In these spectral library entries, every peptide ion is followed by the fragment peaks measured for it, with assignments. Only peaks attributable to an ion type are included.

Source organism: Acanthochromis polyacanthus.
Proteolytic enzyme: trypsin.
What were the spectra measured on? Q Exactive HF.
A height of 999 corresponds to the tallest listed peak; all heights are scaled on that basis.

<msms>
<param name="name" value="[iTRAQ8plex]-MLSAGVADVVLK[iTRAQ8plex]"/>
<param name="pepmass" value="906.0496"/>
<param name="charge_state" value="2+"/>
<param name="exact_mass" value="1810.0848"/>
<masses>157.097 305.210 408.256 436.251 451.316 549.335 564.400 636.365 663.470 707.404 762.537 764.424 863.499 934.531 948.596 1049.558 1148.628 1247.695 1262.758</masses>
<heights>130 446 165 978 999 436 359 208 196 174 191 272 256 128 152 452 228 176 121</heights>
<label>"int GV" "whole tag" "a1" "b1" "y1" "b2" "y2" "b3" "y3" "b4" "y4" "b5" "b6" "b7" "y6" "b8" "b9" "b10" "y10"</label>
</msms>
Est. probability: 0.99

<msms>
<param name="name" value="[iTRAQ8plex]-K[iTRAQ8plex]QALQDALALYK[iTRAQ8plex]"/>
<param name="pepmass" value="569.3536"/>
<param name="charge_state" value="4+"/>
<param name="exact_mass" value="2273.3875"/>
<masses>101.071 136.076 305.210 451.316 468.805 614.379 646.891 682.409 727.460 798.494</masses>
<heights>72 822 200 999 77 588 220 207 157 71</heights>
<label>"immonium Q" "immonium Y" "whole tag" "y1" "b3²⁺" "y2" "b6²⁺" "b7²⁺" "y3" "y4"</label>
</msms>
Est. probability: 0.99

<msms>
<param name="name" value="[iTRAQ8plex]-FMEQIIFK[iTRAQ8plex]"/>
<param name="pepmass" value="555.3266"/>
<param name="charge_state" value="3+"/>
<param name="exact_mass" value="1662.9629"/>
<masses>101.071 102.055 104.053 305.210 451.317 452.275 583.321 598.382 711.468 712.363 812.420 840.420 953.497</masses>
<heights>372 318 361 331 890 690 531 958 306 388 121 999 291</heights>
<label>"immonium Q" "immonium E" "immonium M" "whole tag" "y1" "b1" "b2" "y2" "y3" "b3" "a4" "b4" "b5"</label>
</msms>
Est. probability: 0.99

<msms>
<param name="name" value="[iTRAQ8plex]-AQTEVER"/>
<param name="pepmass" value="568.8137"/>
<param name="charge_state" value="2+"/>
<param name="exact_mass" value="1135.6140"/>
<masses>102.055 112.087 158.093 175.119 287.135 304.162 376.248 403.229 504.307 734.392 761.377</masses>
<heights>86 71 125 999 71 65 428 289 87 203 161</heights>
<label>"immonium E" "immonium R-NH3" "y1-NH3" "y1" "y2-NH3" "y2" "b1" "y3" "b2" "b4" "y6"</label>
</msms>
Est. probability: 0.99